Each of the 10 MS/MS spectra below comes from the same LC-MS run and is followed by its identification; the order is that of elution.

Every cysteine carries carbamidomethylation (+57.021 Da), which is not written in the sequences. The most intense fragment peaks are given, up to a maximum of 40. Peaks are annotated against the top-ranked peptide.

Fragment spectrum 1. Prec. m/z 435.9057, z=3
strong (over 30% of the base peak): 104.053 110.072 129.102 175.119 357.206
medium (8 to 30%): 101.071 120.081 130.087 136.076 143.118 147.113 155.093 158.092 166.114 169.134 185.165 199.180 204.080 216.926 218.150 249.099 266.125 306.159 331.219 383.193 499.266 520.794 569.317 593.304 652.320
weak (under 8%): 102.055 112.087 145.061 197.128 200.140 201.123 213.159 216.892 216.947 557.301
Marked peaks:
175.119,y1
331.219,y2
166.114,y2++
357.206,y6++
520.794,y9++
266.125,b2
593.304,b5
158.092,y1-NH3
249.099,b2-NH3
169.134,int(PV-CO)
185.165,int(VL-CO)
197.128,int(PV)
213.159,int(VL)
383.193,int(DPVA)
101.071,immonium Q
110.072,immonium H
112.087,immonium R-NH3
Best hit: HQVLDPVADRR (good)
PTMs: none

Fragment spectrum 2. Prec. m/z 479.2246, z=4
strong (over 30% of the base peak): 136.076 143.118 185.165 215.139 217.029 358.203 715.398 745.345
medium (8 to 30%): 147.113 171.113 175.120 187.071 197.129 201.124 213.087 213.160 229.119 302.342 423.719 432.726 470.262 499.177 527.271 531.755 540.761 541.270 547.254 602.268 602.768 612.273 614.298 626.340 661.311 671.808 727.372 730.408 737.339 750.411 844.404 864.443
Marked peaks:
175.120,y1
527.271,y4
626.340,y5
727.372,y6
864.443,y7
432.726,y7++
540.761,y9++
614.298,y10++
671.808,y11++
171.113,b2
423.719,y7-H2O++
531.755,y9-H2O++
143.118,a2
Best hit: AVQSGEDFSEHTVNTHR (firm)
PTMs: none

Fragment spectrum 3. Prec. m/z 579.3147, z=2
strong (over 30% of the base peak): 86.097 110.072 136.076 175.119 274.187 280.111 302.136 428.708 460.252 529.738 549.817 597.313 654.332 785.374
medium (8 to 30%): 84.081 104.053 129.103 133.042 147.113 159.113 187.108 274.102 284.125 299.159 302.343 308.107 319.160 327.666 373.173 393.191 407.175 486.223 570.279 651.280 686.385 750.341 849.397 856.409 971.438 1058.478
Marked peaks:
175.119,y1
274.187,y2
274.102,b3
597.313,b6
86.097,immonium L/I
Best hit: SADIPLASEVR (good)
PTMs: none; Organism: Giardia duodenalis

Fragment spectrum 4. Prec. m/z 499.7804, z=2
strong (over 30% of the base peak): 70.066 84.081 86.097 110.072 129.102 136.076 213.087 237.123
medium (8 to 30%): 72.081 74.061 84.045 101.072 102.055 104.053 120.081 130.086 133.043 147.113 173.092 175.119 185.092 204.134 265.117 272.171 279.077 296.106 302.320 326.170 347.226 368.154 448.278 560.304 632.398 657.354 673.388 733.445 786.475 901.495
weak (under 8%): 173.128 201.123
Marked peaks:
147.113,y1
560.304,y5
673.388,y6
786.475,y7
901.495,y8
213.087,b2
326.170,b3
129.102,y1-H2O
130.086,y1-NH3
185.092,a2
70.066,immonium P
72.081,immonium V
84.045,immonium E-H2O
84.081,immonium K-NH3
86.097,immonium L/I
101.072,immonium Q
102.055,immonium E
Best hit: PDLLGVQEK (firm)
PTMs: none

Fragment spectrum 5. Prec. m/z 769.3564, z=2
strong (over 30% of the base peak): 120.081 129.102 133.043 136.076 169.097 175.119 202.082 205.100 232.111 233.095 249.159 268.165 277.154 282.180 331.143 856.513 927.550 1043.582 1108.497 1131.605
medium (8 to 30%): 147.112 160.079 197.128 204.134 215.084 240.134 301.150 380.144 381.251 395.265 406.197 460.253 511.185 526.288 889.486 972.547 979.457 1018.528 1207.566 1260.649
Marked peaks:
147.112,y1
204.134,y2
979.457,y8
1108.497,y9
1207.566,y10
331.143,b3
129.102,y1-H2O
133.043,immonium C(cam)
Best hit: VACVEMLECIEGK (good)
PTMs: only the fixed ones; Organism: Giardia duodenalis

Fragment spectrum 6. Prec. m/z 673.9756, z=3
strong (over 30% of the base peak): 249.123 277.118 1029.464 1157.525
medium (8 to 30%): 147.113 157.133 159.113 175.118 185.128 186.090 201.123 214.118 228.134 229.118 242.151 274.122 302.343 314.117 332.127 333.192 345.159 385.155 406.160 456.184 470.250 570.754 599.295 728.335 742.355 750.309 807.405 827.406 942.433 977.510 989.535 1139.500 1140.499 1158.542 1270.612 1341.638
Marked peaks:
147.113,y1
333.192,y2
470.250,y3
599.295,y4
728.335,y5
827.406,y6
942.433,y7
1029.464,y8
1157.525,y9
1270.612,y10
1341.638,y11
742.355,y13++
277.118,b2
406.160,b3
750.309,b7
1139.500,y9-H2O
1140.499,y9-NH3
570.754,y9-NH3++
249.123,a2
157.133,int(AL-CO)
185.128,int(AL)
201.123,int(VE-CO)
214.118,int(AAA)
229.118,int(VE)
242.151,int(LQ)
274.122,int(MAA)
314.117,int(EMA-H2O)
332.127,int(EMA)
345.159,int(MAAA)
Best hit: FEEMAAALQSDVEEHWK (firm)
PTMs: none; Organism: Giardia duodenalis

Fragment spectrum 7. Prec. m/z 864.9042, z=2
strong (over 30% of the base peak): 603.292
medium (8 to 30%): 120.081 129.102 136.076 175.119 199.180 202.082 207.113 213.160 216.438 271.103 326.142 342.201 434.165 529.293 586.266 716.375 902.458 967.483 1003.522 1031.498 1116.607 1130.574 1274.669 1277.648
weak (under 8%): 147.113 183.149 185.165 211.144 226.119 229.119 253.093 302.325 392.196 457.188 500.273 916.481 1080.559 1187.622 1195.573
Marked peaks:
147.113,y1
392.196,y3
603.292,y5
716.375,y6
902.458,y7
1031.498,y8
1130.574,y9
202.082,b2
129.102,y1-H2O
586.266,y5-NH3
271.103,b3-H2O
434.165,b4-H2O
183.149,int(IP-CO)
211.144,int(IP)
229.119,int(VE)
457.188,int(PNNM)
120.081,immonium F
136.076,immonium Y
Best hit: NSSYFVEWIPNNMK (firm)
PTMs: none; Organism: Giardia duodenalis

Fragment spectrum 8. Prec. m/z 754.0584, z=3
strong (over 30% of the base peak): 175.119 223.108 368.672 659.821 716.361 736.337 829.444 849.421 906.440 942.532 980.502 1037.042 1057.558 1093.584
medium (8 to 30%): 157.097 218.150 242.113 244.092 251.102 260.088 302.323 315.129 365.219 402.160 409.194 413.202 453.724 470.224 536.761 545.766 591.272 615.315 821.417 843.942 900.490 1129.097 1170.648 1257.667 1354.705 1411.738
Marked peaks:
218.150,y2
365.219,y3
615.315,y5
716.361,y6
829.444,y7
942.532,y8
1057.558,y9
1170.648,y10
1257.667,y11
1411.738,y13
409.194,b3
736.337,b6
368.672,b6++
849.421,b7
906.440,b8
453.724,b8++
545.766,b10++
659.821,b12++
536.761,b10-H2O++
223.108,int(SY-CO)
242.113,int(GPS)
251.102,int(SY)
413.202,int(PSLD)
Best hit: HRDPTEIGPSLDLLTSYFAK (firm)
PTMs: none

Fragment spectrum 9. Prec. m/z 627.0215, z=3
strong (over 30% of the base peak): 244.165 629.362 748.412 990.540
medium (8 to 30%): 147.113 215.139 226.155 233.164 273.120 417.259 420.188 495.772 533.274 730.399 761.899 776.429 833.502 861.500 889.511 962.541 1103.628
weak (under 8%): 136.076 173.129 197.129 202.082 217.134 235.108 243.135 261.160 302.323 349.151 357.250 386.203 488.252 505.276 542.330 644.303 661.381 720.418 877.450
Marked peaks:
147.113,y1
244.165,y2
357.250,y3
542.330,y5
629.362,y6
776.429,y7
889.511,y8
261.160,b2
417.259,b3
661.381,b5
748.412,b6
861.500,b7
990.540,b8
495.772,b8++
1103.628,b9
761.899,b13++
226.155,y2-H2O
730.399,b6-H2O
233.164,a2
720.418,a6
833.502,a7
962.541,a8
202.082,int(SN)
215.139,int(IE-CO)
235.108,int(FS)
243.135,int(IE)
273.120,int(SNA)
349.151,int(FSN)
386.203,int(SNAI)
420.188,int(FSNA)
Best hit: LFRPFSIELFSNAIPK (firm)
PTMs: none; Organism: Giardia duodenalis

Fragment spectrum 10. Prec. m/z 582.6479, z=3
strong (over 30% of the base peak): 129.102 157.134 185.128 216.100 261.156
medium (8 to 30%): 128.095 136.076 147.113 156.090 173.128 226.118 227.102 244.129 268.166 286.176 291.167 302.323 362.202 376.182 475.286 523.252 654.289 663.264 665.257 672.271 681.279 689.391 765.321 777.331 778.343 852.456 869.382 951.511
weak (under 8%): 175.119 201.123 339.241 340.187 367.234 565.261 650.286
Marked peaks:
147.113,y1
291.167,y3
362.202,y4
475.286,y5
689.391,y7
852.456,y8
951.511,y9
129.102,y1-H2O
565.261,b5-H2O
136.076,immonium Y
Best hit: EDLPQLVVYDVLAGSK (good)
PTMs: none; Organism: Giardia duodenalis

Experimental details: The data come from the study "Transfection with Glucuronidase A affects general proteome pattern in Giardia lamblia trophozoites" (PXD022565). The sample derives from Giardia duodenalis assemblage B. Conditions of this sample: strain: WBC6; material: trophozoites; genotype: wild type (untransfected); medium: modified TYI-S-33. Enzymatic digestion was performed using trypsin. Spectra from Q Exactive HF, fragmentation method HCD.